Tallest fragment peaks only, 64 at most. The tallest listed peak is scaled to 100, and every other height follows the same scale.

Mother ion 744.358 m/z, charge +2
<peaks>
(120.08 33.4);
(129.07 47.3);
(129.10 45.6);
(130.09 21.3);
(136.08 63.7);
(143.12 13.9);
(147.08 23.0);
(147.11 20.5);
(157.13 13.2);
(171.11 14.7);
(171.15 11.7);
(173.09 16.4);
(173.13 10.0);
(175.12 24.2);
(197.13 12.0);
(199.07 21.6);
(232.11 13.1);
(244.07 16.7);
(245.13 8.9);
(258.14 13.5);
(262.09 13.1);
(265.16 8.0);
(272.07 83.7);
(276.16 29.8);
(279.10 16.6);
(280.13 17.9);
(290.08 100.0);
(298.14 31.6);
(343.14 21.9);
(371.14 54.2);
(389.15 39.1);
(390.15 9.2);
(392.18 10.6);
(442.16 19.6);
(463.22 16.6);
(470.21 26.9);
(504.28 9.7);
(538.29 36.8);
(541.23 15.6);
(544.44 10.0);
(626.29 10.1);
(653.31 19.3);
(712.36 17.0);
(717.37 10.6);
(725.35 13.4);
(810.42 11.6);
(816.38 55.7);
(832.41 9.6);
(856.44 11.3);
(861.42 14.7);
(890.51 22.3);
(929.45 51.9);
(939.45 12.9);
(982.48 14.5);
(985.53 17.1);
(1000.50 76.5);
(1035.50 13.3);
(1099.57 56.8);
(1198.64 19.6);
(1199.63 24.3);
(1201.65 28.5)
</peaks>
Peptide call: EC[Carbamidomethyl]VVALYDYVEK
Probability: 0.99
Mods: carbamidomethylation on C2
Molecular formula: C67H102N14O22S
Explained intensity: 62%
Cleavages seen: 9 of 11
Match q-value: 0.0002
Precursor neutral mass: 1486.701 Da
Assignments:
<peaks>
(120.08 33.4) ?;
(129.07 47.3) ?;
(129.10 45.6) y1-H2O;
(130.09 21.3) y1-NH3;
(136.08 63.7) immonium Y;
(143.12 13.9) internal VA-CO;
(147.08 23.0) ?;
(147.11 20.5) y1;
(157.13 13.2) ?;
(171.11 14.7) internal VA;
(171.15 11.7) ?;
(173.09 16.4) ?;
(173.13 10.0) ?;
(175.12 24.2) ?;
(197.13 12.0) ?;
(199.07 21.6) ?;
(232.11 13.1) ?;
(244.07 16.7) ?;
(245.13 8.9) ?;
(258.14 13.5) y2-H2O;
(262.09 13.1) a2;
(265.16 8.0) ?;
(272.07 83.7) b2-H2O;
(276.16 29.8) y2;
(279.10 16.6) internal YD;
(280.13 17.9) ?;
(290.08 100.0) b2;
(298.14 31.6) ?;
(343.14 21.9) ?;
(371.14 54.2) b3-H2O;
(389.15 39.1) b3;
(390.15 9.2) ?;
(392.18 10.6) internal LYD;
(442.16 19.6) internal YDY;
(463.22 16.6) internal ALYD;
(470.21 26.9) b4-H2O;
(504.28 9.7) ?;
(538.29 36.8) y4;
(541.23 15.6) internal YDYV;
(544.44 10.0) ?;
(626.29 10.1) ?;
(653.31 19.3) y5;
(712.36 17.0) ?;
(717.37 10.6) ?;
(725.35 13.4) ?;
(810.42 11.6) ?;
(816.38 55.7) y6;
(832.41 9.6) ?;
(856.44 11.3) ?;
(861.42 14.7) ?;
(890.51 22.3) ?;
(929.45 51.9) y7;
(939.45 12.9) ?;
(982.48 14.5) y8-H2O;
(985.53 17.1) ?;
(1000.50 76.5) y8;
(1035.50 13.3) ?;
(1099.57 56.8) y9;
(1198.64 19.6) y10;
(1199.63 24.3) ?;
(1201.65 28.5) ?
</peaks>

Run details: Digestion of the proteins employed trypsin. MS used: Q Exactive HF.